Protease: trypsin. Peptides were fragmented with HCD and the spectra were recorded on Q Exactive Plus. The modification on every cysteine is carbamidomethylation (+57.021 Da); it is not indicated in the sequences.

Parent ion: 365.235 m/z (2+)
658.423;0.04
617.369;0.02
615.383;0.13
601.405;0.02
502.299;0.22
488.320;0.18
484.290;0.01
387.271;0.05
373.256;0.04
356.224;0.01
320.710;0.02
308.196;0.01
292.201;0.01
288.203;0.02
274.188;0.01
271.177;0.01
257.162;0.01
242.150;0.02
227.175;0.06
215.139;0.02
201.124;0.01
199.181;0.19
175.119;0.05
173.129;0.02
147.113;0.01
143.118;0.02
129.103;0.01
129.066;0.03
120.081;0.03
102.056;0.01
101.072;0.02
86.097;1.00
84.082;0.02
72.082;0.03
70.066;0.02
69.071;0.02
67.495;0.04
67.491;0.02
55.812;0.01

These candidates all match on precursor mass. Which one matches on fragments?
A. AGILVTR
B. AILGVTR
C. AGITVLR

C, AGITVLR. Count the b and y ions that match: 6 for A, 2 for B and 8 for C.

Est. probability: 99%
What each peak is: 175.119 (y1 +R); 288.203 (y2 +L); 387.271 (y3 +V); 488.320 (y4 +T); 601.405 (y5 +I); 658.423 (y6 +G); 129.066 (b2 +AG); 242.150 (b3 +I); 271.177 (y2-NH3); 292.201 (y5-H2O(2+)); 320.710 (y6-H2O(2+)); 101.072 (a2); 173.129 (int(TV-CO)); 201.124 (int(TV)); 215.139 (int(IT)); 72.082 (V immonium); 86.097 (L/I immonium)